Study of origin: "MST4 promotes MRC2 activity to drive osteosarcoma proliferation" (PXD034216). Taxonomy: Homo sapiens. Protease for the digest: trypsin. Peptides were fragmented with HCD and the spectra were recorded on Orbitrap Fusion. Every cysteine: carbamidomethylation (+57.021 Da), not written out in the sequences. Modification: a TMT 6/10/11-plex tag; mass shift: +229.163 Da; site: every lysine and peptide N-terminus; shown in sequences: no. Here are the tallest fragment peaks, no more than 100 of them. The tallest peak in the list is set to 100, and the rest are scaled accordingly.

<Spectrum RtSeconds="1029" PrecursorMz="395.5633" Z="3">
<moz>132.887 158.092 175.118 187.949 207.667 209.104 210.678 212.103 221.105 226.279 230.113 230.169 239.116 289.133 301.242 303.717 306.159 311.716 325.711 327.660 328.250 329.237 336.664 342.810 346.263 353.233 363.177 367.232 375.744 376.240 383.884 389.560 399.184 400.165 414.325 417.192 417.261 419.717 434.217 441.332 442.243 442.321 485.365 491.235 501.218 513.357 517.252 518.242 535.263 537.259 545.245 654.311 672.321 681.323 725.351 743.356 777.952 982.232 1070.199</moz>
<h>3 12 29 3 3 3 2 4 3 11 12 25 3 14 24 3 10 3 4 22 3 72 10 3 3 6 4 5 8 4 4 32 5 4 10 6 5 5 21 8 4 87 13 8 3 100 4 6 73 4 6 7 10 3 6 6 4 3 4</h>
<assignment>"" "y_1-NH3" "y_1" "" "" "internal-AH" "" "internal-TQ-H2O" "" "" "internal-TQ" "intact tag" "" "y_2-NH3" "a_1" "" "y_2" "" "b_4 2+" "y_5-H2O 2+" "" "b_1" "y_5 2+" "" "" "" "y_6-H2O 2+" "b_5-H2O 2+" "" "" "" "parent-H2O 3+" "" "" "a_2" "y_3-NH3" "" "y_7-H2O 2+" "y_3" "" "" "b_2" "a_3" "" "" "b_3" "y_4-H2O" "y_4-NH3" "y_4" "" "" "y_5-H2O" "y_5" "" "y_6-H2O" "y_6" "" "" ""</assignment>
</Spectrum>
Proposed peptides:
* VIAHTQMR, 99%
Modified residues: only the fixed ones
Formula: C48[13C]4H90N15[15N]O13S
Bonds covered: 7 of 7
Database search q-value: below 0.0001